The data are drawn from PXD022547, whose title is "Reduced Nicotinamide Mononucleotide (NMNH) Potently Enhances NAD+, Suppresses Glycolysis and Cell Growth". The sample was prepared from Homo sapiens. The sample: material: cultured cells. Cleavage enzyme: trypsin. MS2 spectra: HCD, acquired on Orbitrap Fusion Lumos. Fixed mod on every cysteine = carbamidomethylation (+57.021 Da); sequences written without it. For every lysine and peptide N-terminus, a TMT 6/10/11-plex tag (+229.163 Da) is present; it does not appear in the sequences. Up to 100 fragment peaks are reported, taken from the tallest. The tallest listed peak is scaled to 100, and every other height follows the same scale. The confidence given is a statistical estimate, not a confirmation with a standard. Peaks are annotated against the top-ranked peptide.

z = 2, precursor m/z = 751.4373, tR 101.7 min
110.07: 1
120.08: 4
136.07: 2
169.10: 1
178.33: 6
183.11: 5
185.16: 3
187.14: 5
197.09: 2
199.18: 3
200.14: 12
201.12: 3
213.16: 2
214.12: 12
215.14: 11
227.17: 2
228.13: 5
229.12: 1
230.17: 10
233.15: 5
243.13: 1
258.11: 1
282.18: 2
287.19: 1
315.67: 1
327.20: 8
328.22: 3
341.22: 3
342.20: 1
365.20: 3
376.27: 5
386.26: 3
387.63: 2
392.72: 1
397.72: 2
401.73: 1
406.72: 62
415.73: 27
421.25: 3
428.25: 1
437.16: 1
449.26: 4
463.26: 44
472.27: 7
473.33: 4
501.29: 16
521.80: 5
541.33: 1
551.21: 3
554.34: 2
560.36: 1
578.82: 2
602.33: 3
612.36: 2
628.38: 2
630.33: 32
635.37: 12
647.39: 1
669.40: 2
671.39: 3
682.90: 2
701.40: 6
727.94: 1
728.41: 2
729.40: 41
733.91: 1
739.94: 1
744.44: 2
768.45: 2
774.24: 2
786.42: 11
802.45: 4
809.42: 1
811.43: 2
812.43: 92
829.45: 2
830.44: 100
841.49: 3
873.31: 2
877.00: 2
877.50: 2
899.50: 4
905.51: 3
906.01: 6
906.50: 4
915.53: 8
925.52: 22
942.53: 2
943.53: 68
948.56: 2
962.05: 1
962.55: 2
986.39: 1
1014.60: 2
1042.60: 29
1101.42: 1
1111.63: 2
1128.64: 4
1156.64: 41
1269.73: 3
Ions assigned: 233.15 = y2, 287.19 = b1, 386.26 = b2, 501.29 = b3, 630.33 = b4, 729.40 = b5, 830.44 = b6, 943.53 = b7, 1042.60 = b8, 1156.64 = b9, 1269.73 = b10, 215.14 = y2-H2O, 328.22 = y3-H2O, 541.33 = y5-H2O, 812.43 = b6-H2O, 925.52 = b7-H2O, 701.40 = a5, 802.45 = a6, 915.53 = a7, 1014.60 = a8, 1128.64 = a9, 183.11 = int VT-H2O, 185.16 = int IV-CO, 199.18 = int IL-CO, 200.14 = int NI-CO, 201.12 = int VT, 213.16 = int IV, 214.12 = int VN, 227.17 = int IL, 228.13 = int NI, 229.12 = int EV, 327.20 = int IVN, 341.22 = int NIL, 428.25 = int TIVN, 230.17 = cleaved tag
Likeliest peptide: GVDEVTIVNILT - 0.99
Molecular formula: C64[13C]4H117N14[15N]O22
Backbone bonds with an ion: 10 of 11
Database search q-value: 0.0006
Taxon: Homo sapiens
Observed mass: 1500.860 Da
Peptide ends: one end was not made by the enzyme
Order not shown by the fragments: L11-T12